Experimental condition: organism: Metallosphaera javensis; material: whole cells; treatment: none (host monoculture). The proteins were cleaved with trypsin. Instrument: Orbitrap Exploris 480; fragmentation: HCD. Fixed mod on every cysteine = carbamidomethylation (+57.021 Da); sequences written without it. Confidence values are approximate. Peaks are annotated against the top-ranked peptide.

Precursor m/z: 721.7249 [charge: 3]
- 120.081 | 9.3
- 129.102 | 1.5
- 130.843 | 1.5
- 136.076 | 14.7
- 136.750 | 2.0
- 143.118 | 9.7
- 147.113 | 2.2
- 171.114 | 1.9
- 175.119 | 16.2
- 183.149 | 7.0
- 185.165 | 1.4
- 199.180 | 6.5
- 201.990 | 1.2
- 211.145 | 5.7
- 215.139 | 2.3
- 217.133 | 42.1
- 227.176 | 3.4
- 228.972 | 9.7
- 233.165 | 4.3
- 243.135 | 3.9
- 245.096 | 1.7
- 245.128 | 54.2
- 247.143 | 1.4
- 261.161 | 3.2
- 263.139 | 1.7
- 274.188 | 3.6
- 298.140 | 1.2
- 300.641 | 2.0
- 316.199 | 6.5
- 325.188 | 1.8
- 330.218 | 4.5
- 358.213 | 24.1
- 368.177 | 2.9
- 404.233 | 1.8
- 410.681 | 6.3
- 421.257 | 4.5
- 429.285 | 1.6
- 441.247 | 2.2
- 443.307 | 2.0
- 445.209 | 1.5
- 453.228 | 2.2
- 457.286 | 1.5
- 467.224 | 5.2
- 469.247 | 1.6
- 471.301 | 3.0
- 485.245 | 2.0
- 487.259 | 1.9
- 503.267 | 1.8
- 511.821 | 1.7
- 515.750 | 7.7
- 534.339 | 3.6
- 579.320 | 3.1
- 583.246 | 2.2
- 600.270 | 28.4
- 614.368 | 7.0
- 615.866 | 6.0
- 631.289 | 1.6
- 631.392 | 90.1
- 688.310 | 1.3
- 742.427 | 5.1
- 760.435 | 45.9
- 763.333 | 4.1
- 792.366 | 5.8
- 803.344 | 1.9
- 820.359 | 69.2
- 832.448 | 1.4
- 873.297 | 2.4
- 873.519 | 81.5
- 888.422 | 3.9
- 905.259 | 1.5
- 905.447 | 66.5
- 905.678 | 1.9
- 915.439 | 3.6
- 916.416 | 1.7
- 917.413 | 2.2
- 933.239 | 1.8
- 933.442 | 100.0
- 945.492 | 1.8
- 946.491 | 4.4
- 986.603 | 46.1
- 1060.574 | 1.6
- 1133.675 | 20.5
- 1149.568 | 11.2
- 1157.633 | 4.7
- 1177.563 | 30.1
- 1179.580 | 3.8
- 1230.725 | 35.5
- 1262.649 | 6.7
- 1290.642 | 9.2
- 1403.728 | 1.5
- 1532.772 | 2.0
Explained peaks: 175.12 is y1 +R; 274.19 is y2 +V; 421.26 is y3 +F; 534.34 is y4 +L; 631.39 is y5 +P; 316.20 is y5++; 760.44 is y6 +E; 873.52 is y7 +I; 986.60 is y8 +I; 1133.68 is y9 +F; 1230.73 is y10 +P; 615.87 is y10++; 485.25 is b4; 600.27 is b5 +D; 300.64 is b5++; 763.33 is b6 +Y; 820.36 is b7 +G; 410.68 is b7++; 933.44 is b8 +L; 467.22 is b8++; 515.75 is b9++ +P; 1177.56 is b10 +F; 1290.64 is b11 +I; 1403.73 is b12 +I; 1532.77 is b13 +E; 945.49 is b16++ +PLF; 404.23 is y3-NH3; 614.37 is y5-NH3; 742.43 is y6-H2O; 583.25 is b5-NH3; 915.44 is b8-H2O; 916.42 is b8-NH3; 792.37 is a7; 905.45 is a8; 1149.57 is a10; 1262.65 is a11; 143.12 is int. GL-CO; 171.11 is int. GL; 183.15 is int. LP-CO; 199.18 is int. II-CO; 211.15 is int. LP; 215.14 is int. IE-CO; 217.13 is int. PF-CO; 227.18 is int. II; 233.17 is int. FI-CO; 243.14 is int. IE; 245.13 is int. PF; 247.14 is int. FV; 261.16 is int. FI; 358.21 is int. LPF; 120.08 is imm F; 136.08 is imm Y
Match: REAQDYGLPFIIEPLFVR 0.99
Modified residues: none | Calculated mass: 2162.1524 Da | Mass error: +0.2 ppm | Cleavages seen: 14 of 17 | Stretches of unproven order: R1-Q4